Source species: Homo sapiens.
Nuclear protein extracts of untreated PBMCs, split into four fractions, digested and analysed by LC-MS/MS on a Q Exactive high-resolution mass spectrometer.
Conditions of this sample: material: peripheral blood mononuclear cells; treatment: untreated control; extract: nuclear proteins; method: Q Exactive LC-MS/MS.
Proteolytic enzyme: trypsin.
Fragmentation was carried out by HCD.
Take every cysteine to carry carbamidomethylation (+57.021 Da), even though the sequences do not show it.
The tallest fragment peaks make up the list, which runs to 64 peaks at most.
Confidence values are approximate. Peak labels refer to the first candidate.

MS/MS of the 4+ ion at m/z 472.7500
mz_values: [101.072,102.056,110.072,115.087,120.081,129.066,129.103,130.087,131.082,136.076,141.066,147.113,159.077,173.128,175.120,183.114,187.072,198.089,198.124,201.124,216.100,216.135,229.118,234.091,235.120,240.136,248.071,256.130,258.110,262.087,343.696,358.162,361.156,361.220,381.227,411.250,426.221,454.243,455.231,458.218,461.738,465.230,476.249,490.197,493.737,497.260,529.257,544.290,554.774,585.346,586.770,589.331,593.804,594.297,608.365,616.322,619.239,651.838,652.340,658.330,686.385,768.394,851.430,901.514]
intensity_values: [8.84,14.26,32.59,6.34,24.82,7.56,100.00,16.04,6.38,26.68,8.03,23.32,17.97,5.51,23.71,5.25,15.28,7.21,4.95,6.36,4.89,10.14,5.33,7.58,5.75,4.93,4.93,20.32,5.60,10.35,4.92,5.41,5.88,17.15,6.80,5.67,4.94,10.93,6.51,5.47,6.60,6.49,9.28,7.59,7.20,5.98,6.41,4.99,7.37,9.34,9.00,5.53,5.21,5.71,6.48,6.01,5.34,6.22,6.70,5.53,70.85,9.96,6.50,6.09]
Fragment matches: 175.120 is y1 | 361.220 is y3 | 476.249 is y4 | 589.331 is y5 | 686.385 is y6 | 343.696 is y6++ | 901.514 is y8 | 544.290 is y10++ | 616.322 is y12++ | 651.838 is y13++ | 240.136 is b2-NH3 | 455.231 is b4-H2O | 198.089 is AGS-H2O internal | 216.100 is AGS internal | 101.072 is immonium Q | 652.340 is y13++ 13C
Proposed peptides:
#1 KQQ[Deamidated]SIAGSADSKPIDVSR - weak
#2 KQ[Deamidated]QSIAGSADSKPIDVSR - very weak
#3 KQQSIAGSADSKPIDVSR with an M+1 precursor - very weak
From protein: Aminoacyl tRNA synthase complex-interacting multifunctional protein 1 (AIMP1, Q12904)
Residues: 137-154
Protein's organism: Homo sapiens